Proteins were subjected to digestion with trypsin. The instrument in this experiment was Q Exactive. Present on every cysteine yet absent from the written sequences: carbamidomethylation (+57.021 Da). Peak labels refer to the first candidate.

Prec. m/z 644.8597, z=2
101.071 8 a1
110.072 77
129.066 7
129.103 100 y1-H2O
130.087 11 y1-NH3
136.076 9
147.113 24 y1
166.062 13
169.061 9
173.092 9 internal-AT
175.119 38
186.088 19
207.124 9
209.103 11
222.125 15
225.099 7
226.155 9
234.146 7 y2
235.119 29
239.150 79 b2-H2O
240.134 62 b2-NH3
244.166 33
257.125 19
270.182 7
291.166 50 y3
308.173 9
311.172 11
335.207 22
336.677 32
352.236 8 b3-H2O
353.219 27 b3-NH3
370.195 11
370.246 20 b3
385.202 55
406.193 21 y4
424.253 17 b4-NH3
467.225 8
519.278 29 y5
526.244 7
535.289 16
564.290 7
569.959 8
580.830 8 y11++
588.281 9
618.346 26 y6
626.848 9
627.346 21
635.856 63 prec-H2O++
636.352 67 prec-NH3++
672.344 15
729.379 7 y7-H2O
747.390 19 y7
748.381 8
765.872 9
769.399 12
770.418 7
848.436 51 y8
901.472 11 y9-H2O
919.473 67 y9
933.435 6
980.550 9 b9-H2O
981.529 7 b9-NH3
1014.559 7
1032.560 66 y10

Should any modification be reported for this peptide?
None.

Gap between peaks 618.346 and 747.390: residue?
The residue mass of glutamate (E) is 129.043, which matches the gap of 129.044.

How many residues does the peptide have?
Residues: 12.

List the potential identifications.
QKLATEVLDGSK - 0.99

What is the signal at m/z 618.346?
m/z: 618.346 | Ion: y6 | Description: the last 6 residues (VLDGSK), charge 1+

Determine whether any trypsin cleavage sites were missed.
1 missed, following K2.